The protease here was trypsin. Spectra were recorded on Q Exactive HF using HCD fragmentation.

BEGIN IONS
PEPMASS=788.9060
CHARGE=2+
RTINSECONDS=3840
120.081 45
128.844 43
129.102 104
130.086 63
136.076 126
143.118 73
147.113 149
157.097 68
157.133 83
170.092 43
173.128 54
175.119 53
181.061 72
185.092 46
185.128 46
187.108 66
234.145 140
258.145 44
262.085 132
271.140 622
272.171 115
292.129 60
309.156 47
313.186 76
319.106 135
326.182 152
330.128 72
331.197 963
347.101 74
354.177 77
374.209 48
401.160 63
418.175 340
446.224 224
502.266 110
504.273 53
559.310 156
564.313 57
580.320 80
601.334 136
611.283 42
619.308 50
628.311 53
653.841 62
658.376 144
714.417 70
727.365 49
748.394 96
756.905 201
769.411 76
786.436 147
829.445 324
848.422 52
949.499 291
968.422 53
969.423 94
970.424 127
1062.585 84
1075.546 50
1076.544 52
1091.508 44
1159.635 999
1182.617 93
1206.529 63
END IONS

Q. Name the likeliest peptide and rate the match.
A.
1. VGNM[+15.9949]PLYQVLDPSK, confident

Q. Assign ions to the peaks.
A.
m/z 147.113: y1
m/z 234.145: y2
m/z 331.197: y3
m/z 446.224: y4
m/z 559.310: y5
m/z 658.376: y6
m/z 786.436: y7
m/z 949.499: y8
m/z 1062.585: y9
m/z 1159.635: y10
m/z 580.320: y10^2
m/z 653.841: y11^2
m/z 157.097: b2
m/z 271.140: b3
m/z 418.175: b4
m/z 628.311: b6
m/z 130.086: y1-NH3
m/z 313.186: y3-H2O
m/z 769.411: y7-NH3
m/z 354.177: b4-CH4SO
m/z 564.313: b6-CH4SO
m/z 611.283: b6-NH3
m/z 1182.617: b11-CH4SO
m/z 129.102: a2
m/z 756.905: prec-CH4SO^2
m/z 185.092: internal PS
m/z 262.085: internal NM[+15.9949]
m/z 292.129: internal YQ
m/z 319.106: internal GNM[+15.9949]
m/z 374.209: internal PLY
m/z 502.266: internal PLYQ
m/z 601.334: internal PLYQV
m/z 714.417: internal PLYQVL
m/z 136.076: imm Y
Probable co-eluting peptide: GISLDNEMNVDELK/2 at m/z 788.88, with b3 258.145, y7 848.422, y9 1091.508, y10 1206.529